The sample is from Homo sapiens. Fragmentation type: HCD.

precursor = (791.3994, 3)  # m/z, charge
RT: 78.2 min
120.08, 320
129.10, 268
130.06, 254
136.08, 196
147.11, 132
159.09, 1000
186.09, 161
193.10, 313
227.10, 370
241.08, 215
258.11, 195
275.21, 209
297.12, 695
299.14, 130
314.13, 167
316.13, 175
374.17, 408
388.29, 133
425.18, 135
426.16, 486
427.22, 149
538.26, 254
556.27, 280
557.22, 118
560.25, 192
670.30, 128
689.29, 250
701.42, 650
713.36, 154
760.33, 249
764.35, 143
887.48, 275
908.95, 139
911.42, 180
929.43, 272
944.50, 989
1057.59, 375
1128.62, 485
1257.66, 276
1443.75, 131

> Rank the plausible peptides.
QGQELPEFWEALGGEPSEIKK (99%)

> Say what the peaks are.
mz,ion
120.08,F immonium
129.10,y1-H2O
147.11,y1
159.09,W immonium
186.09,b2
227.10,int. PE
258.11,int. QE
275.21,y2
297.12,b3-NH3
314.13,int. EPS
316.13,int. WE
374.17,int. PEF
388.29,y3
425.18,b4-H2O
426.16,b4-NH3
427.22,int. PSEI
538.26,b5-H2O
556.27,b5
560.25,int. PEFW
689.29,int. PEFWE
701.42,y6
760.33,int. PEFWEA
764.35,b7-H2O
887.48,y8
908.95,y16++
911.42,b8-H2O
929.43,b8
944.50,y9
1057.59,y10
1128.62,y11
1257.66,y12
1443.75,y13